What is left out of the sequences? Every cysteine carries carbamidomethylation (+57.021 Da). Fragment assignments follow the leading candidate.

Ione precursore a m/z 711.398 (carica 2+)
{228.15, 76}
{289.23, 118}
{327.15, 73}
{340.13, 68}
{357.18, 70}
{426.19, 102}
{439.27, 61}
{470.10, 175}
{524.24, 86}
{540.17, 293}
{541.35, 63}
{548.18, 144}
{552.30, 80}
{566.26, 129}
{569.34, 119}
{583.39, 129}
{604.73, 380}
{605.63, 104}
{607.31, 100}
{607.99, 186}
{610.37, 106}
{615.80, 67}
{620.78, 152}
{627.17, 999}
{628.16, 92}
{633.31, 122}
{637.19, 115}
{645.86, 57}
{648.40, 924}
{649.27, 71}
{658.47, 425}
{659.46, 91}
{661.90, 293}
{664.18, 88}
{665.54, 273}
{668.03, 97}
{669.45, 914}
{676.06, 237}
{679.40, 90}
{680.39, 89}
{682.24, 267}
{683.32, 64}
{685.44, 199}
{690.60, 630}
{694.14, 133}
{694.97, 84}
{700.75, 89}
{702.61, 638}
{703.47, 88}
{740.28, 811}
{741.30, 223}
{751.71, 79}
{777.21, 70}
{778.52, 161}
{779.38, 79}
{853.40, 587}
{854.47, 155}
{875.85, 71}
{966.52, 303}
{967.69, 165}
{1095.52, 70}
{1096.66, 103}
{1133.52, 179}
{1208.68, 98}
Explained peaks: y3 (426.19); y4 (540.17); y5 (627.17); y6 (740.28); y7 (853.40); y8 (966.52); y9 (1095.52); y9(2+) (548.18); y10 (1208.68); y10(2+) (604.73); y11(2+) (661.90); b3 (327.15); b5 (569.34); b6 (682.24); b10 (1133.52); b4-NH3 (439.27); b5-NH3 (552.30); p-H2O(2+) (702.61); y5 isotope (628.16); b6 isotope (683.32); y6 isotope (741.30); y7 isotope (854.47); y8 isotope (967.69)
Top hit: VNLELILSNHNR [near certain, 99%]
Mods: none | Share of listed intensity explained: 47% | Cleavages seen: 10 of 11 | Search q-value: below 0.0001 | Neutral mass: 1420.781 Da | Order not fixed by the main ion series: N11-R12

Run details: The sample was obtained from Eubacterium limosum. Proteome of Eubacterium limosum grown on gamma-butyrobetaine to identify enzymes for its demethylation. Four biological replicate cultures were analyzed; comparison to lactate-grown cells comes from earlier datasets. Sample conditions: strain: ATCC 8486; genome: CP019962.1; material: cells; treatment: gamma-butyrobetaine as growth substrate; dose: 50 mM; medium: defined anaerobic low salt medium. Proteins were subjected to digestion with trypsin. Spectrometer: Orbitrap Fusion. The fragment scans are low resolution (about ±0.5 m/z).